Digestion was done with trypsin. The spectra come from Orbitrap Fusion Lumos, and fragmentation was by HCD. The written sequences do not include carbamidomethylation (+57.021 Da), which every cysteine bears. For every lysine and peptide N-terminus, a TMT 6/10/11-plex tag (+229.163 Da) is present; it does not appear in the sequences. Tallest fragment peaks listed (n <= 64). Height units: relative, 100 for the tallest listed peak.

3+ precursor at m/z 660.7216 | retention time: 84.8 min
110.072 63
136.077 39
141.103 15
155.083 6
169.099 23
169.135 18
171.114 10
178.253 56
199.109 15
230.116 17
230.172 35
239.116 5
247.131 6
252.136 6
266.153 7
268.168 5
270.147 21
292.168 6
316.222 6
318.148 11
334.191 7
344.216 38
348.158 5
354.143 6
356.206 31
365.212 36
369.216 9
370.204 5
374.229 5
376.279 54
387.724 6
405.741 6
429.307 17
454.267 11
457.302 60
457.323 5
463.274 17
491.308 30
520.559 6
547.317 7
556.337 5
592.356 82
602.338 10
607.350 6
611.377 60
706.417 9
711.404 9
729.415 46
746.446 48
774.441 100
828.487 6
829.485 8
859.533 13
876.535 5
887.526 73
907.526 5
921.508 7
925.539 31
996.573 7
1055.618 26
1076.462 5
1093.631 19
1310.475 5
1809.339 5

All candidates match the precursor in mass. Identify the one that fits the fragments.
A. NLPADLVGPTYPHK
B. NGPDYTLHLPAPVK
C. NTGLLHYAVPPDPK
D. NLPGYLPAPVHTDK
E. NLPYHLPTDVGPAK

D, sequence NLPGYLPAPVHTDK. Ion matches (b and y): 3 for A, 2 for B, 2 for C, 17 for D and 3 for E.

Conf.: 99%
What each peak is:
376.279  y1
491.308  y2
592.356  y3
729.415  y4
365.212  y4++
828.487  y5
925.539  y6
463.274  y6++
996.573  y7
1093.631  y8
547.317  y8++
344.216  b1
457.302  b2
611.377  b4
774.441  b5
887.526  b6
1055.618  b8
711.404  y4-H2O
356.206  y4-H2O++
405.741  y5-H2O++
907.526  y6-H2O
454.267  y6-H2O++
316.222  a1
429.307  a2
746.446  a5
859.533  a6
141.103  int. PA-CO
155.083  int. PG
169.099  int. PA
239.116  int. HT
266.153  int. PAP
268.168  int. LPG
318.148  int. PGY
334.191  int. PVH
354.143  int. HTD
110.072  immonium H
136.077  immonium Y
230.172  intact tag